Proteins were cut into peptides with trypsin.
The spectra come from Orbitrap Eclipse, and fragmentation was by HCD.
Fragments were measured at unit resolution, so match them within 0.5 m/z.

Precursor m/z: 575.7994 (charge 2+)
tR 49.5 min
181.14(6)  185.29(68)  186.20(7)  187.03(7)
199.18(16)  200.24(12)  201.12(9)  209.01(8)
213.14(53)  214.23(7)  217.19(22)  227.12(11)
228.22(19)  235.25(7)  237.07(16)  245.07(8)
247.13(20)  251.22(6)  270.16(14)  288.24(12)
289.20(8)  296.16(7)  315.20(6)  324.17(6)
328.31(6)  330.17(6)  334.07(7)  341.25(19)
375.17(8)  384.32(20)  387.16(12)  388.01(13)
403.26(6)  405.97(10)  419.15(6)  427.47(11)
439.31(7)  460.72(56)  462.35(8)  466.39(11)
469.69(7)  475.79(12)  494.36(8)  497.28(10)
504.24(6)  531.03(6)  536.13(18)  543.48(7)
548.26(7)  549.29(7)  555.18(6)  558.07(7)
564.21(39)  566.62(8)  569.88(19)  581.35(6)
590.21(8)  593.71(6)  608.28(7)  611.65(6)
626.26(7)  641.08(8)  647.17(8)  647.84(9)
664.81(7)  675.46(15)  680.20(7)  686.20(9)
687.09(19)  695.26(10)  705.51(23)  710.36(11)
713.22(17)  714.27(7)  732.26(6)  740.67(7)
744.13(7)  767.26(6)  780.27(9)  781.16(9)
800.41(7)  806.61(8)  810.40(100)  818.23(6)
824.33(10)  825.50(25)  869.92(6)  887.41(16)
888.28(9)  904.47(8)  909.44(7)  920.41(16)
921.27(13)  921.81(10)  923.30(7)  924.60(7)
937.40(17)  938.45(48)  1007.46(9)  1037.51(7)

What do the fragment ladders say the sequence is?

The precursor ion at m/z 575.7994 carries charge 2+, so its neutral mass is 1149.584 Da.

From the C-terminus, the y series, with water plus one proton (19.018) as its origin:
y2 247.13: +228.11 = a gap, perhaps D + L/I, or E + V, or M + P, or N + N
y3 384.32: +137.19 = H
y4 497.28: +112.96 = L/I
y5 626.26: +128.98 = E
y6 713.22: +86.96 = S
y7 810.40: +97.18 = P
y8 938.45: +128.05 = K/Q
y9 1037.51: +99.06 = V
MH+ minus the last y ion: 113.08 = L/I

b series, N-terminal end first, starting from the mass of a proton (1.007):
b2 213.14: +212.13 = a gap, perhaps D + P, or L/I + V
b3 341.25: +128.11 = K/Q
b? 904.47: +563.22 = an unassigned stretch
MH+ less water exceeds the last b ion by 228.11, corresponding to a gap, perhaps D + L/I, or E + V, or M + P, or N + N

What the steps support is LV(K/Q)PSELH<gap 228.11>; they leave the rest open. Each L may be isoleucine.

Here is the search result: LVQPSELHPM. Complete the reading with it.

228.11: PM, 228.093 by calculation
Total: 1149.585 Da calculated, 1149.584 Da from the precursor.

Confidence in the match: 0.99
Annotation: 185.29: a_2, 213.14: b_2, 247.13: y_2, 324.17: b_3-17, 341.25: b_3, 384.32: y_3, 460.72: y_8-18^2, 497.28: y_4, 608.28: y_5-18, 626.26: y_5, 713.22: y_6, 714.27: y_6 isotope, 810.40: y_7, 887.41: b_8-17, 888.28: b_8-17 isotope, 904.47: b_8, 920.41: y_8-18, 938.45: y_8, 1037.51: y_9